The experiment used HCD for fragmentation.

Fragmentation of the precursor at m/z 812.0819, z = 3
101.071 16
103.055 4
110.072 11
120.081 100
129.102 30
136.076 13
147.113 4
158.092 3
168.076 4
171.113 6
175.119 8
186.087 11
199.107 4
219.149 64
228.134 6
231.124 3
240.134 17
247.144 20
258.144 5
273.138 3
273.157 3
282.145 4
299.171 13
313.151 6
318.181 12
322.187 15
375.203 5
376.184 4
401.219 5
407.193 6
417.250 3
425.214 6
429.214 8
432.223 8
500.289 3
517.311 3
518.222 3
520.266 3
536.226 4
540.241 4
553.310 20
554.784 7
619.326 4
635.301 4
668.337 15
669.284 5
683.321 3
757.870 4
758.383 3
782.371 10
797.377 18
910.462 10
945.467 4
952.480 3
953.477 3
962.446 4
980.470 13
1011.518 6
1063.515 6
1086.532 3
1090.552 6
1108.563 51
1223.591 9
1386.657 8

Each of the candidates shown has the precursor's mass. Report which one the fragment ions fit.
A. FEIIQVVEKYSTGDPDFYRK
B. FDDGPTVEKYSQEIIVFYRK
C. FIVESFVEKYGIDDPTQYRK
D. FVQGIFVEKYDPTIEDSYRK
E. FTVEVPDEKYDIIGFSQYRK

Chosen: D (FVQGIFVEKYDPTIEDSYRK).

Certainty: 99%
Annotation:
imm(Q) 101.071
imm(F) 120.081
y1-H2O 129.102
imm(Y) 136.076
y1 147.113
internal QG-CO 158.092
internal GI 171.113
internal QG 186.087
internal PT 199.107
a2 219.149
internal VQ 228.134
internal EK-H2O 240.134
b2 247.144
internal EK 258.144
internal QGI 299.171
internal GIF 318.181
b3 375.203
internal FVE 376.184
internal KYD 407.193
internal GIFV 417.250
b4 432.223
y4 553.310
y9++ 554.784
y5 668.337
y12++ 757.870
y6 797.377
y7 910.462
y15++ 945.467
y8 1011.518
y9-H2O 1090.552
y9 1108.563
y10 1223.591
y11 1386.657